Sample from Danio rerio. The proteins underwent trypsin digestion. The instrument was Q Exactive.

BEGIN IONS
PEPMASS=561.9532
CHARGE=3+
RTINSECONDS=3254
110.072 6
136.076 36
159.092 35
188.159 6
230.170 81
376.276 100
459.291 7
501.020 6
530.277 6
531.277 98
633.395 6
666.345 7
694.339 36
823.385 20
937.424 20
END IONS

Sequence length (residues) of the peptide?
Peptide length = 9 residues.

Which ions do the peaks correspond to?
136.076 imm. Y, 159.092 imm. W, 230.170 intact tag, 376.276 y1, 531.277 b2, 633.395 y3, 666.345 a3, 694.339 b3, 823.385 b4, 937.424 b5

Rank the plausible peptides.
#1 [TMT6plex]-WDYENNAWK[TMT6plex]: 0.99

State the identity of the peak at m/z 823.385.
m/z 823.385 is b4: the first 4 residues (WDYE), charge 1+.